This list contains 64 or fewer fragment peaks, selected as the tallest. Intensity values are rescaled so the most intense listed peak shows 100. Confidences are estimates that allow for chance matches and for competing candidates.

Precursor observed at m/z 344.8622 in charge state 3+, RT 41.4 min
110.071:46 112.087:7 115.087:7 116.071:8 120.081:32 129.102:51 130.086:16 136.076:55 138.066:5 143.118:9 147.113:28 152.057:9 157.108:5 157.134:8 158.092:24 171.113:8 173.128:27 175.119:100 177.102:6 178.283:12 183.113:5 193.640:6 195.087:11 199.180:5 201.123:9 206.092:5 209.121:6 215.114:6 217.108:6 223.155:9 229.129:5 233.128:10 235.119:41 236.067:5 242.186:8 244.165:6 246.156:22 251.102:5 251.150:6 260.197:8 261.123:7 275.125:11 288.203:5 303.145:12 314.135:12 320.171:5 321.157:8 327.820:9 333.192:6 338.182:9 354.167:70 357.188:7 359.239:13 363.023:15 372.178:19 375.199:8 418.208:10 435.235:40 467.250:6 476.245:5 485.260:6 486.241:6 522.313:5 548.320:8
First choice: HPHILPYR [0.99]
Modifications: none
Calculated mass: 1031.5665 Da
Share of listed intensity explained: 52%
Cleavages seen: 6 of 7
Species: Mus musculus
Observed mass: 1031.565 Da
Peak identities:
110.071 46 imm. H
112.087 7 imm. R-NH3
115.087 7 n/a
116.071 8 n/a
120.081 32 n/a
129.102 51 n/a
130.086 16 n/a
136.076 55 imm. Y
138.066 5 n/a
143.118 9 n/a
147.113 28 n/a
152.057 9 n/a
157.108 5 y1-H2O
157.134 8 n/a
158.092 24 y1-NH3
171.113 8 n/a
173.128 27 n/a
175.119 100 y1
177.102 6 n/a
178.283 12 n/a
183.113 5 n/a
193.640 6 n/a
195.087 11 n/a
199.180 5 n/a
201.123 9 n/a
206.092 5 n/a
209.121 6 n/a
215.114 6 n/a
217.108 6 b2-H2O
223.155 9 int(HI-CO)
229.129 5 n/a
233.128 10 int(PY-CO)
235.119 41 b2
236.067 5 n/a
242.186 8 n/a
244.165 6 n/a
246.156 22 n/a
251.102 5 n/a
251.150 6 int(HI)
260.197 8 n/a
261.123 7 int(PY)
275.125 11 n/a
288.203 5 n/a
303.145 12 n/a
314.135 12 n/a
320.171 5 y2-H2O
321.157 8 y2-NH3
327.820 9 n/a
333.192 6 n/a
338.182 9 y2
354.167 70 b3-H2O
357.188 7 n/a
359.239 13 n/a
363.023 15 n/a
372.178 19 b3
375.199 8 n/a
418.208 10 y3-NH3
435.235 40 y3
467.250 6 b4-H2O
476.245 5 n/a
485.260 6 b4
486.241 6 n/a
522.313 5 n/a
548.320 8 y4

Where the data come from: Source species: Mus musculus. Nuclei isolated, lysed in urea, trypsin digested, biotinylated peptides enriched with anti-biotin antibody (BioSITe), C18 desalted; nanoLC-MS/MS on Orbitrap Fusion Lumos, 95 min gradient, HCD. The digest was prepared with trypsin. The fragmentation method was HCD.